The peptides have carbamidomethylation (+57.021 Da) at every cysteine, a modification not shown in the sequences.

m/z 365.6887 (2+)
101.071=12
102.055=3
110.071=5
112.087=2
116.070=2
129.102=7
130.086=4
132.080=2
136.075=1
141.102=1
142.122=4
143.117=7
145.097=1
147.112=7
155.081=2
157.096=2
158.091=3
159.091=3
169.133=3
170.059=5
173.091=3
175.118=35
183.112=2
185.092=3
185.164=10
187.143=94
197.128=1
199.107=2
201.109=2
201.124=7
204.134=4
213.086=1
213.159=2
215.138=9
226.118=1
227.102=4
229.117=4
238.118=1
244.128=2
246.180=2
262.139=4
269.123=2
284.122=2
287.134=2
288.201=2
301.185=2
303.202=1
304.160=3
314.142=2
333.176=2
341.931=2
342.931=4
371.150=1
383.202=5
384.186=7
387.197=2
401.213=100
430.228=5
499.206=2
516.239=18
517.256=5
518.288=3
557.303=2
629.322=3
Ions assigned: 129.102: y1-H2O, 147.112: y1, 204.134: y2, 130.086: y1-NH3, 629.322: y6, 199.107: b2
Likeliest peptide: TPVNDGK [tentative]
Observed mass: 729.363 Da

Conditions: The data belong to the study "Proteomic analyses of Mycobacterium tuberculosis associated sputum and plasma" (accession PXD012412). Organisms in this study: Mycobacterium tuberculosis and Homo sapiens. Conditions of this sample: material: blood plasma; extract: FASP tryptic digest. The protease here was trypsin. The instrument in this experiment was Q Exactive; ions were fragmented by HCD.